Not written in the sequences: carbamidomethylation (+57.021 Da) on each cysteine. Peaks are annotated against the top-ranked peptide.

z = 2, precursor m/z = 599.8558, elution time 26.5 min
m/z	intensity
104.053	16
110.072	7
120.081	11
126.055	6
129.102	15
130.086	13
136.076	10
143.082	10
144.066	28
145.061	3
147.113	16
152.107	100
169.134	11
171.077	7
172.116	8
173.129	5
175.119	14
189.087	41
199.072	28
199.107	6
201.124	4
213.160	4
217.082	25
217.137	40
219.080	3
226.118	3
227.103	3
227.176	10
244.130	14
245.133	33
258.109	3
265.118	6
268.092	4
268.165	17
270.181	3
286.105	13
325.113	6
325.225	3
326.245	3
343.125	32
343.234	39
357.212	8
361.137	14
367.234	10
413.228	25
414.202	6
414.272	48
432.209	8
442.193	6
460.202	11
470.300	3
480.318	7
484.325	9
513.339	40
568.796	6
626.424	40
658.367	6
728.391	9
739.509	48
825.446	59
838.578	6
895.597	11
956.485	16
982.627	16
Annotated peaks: y1 +K = 147.113; y2 +K[Crotonyl] = 343.234; y3 +A = 414.272; y4 +V = 513.339; y5 +L = 626.424; y6 +L = 739.509; y7 +V = 838.578; y8 +G = 895.597; y9 +S = 982.627; b2 +DT = 217.082; b4 +SG = 361.137; b5 +V = 460.202; y1-H2O = 129.102; y1-NH3 = 130.086; y2-H2O = 325.225; b2-H2O = 199.072; b3-H2O = 286.105; b4-H2O = 343.125; b5-H2O = 442.193; a2 = 189.087; a5 = 432.209; internal SG = 145.061; internal VL = 213.160; internal SGV-H2O = 226.118; internal LL = 227.176; internal SGV = 244.130; internal AK[Crotonyl] = 268.165; internal GVL = 270.181; internal VLL = 326.245; internal SGVL = 357.212; internal VAK[Crotonyl] = 367.234; internal LVAK[Crotonyl] = 480.318
Candidate peptides: {"DTSGVLLVAK[Crotonyl]K": 0.99}
Mods: crotonylation on K10
Formula: C54H95N13O17
Explained intensity: 54%
Cleavages seen: 9 of 10
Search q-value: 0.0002
Protein match: Ribosomal large subunit pseudouridine synthase C (rluC, Q8X8J3)
Protein positions: 146-156
Organism: Escherichia coli

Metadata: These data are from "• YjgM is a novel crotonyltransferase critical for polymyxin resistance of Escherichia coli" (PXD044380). The specimen is from Escherichia coli. The study asks whether lysine crotonylation occurs in Escherichia coli and how the crotonyltransferase YjgM affects polymyxin resistance through crotonylation of PmrA. Crotonylated peptides were enriched from whole-cell protein digests and analysed by LC-MS/MS. Only one wild-type run is deposited here. Experimental condition: material: whole-cell protein; genotype: wild type; extract: crotonyl-lysine peptide enrichment. Peptides were produced with trypsin as the protease. Precursors were fragmented using HCD; instrument: Q Exactive.